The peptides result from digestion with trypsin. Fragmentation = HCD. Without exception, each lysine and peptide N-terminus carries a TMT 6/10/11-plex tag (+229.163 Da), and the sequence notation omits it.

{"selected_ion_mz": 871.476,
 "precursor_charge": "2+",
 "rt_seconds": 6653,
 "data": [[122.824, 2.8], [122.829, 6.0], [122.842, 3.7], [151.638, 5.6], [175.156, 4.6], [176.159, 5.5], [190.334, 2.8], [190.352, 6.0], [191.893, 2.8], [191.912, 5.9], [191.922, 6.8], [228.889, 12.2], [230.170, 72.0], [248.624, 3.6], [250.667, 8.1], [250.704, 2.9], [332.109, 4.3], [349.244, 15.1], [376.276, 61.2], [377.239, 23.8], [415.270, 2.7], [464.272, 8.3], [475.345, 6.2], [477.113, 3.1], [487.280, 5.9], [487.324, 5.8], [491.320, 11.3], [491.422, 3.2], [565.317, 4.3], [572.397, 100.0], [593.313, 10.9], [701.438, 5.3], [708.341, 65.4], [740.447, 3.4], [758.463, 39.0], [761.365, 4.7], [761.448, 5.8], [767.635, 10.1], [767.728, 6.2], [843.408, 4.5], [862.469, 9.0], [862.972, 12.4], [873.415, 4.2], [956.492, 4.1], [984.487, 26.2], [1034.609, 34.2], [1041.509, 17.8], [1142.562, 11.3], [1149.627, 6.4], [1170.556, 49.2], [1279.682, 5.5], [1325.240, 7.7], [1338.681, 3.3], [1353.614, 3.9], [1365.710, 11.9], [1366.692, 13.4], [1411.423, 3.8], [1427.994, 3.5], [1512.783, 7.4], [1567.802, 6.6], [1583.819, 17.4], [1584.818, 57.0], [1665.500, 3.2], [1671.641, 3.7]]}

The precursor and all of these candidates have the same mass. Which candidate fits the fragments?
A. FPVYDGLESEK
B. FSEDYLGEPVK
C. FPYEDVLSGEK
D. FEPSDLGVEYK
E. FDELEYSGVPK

B
Tally of matched b and y ions: 4 for A, 15 for B, 4 for C, 4 for D and 6 for E.

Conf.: 0.99
Labelled peaks:
376.276 y1
475.345 y2
572.397 y3
701.438 y4
758.463 y5
1034.609 y7
1149.627 y8
1365.710 y10
377.239 b1
464.272 b2
593.313 b3
708.341 b4
984.487 b6
1041.509 b7
1170.556 b8
740.447 y5-H2O
349.244 a1
565.317 a3
956.492 a6
1142.562 a8
862.469 precursor-H2O^2
332.109 SED internal
230.170 cleaved tag
862.972 precursor-H2O^2 M+1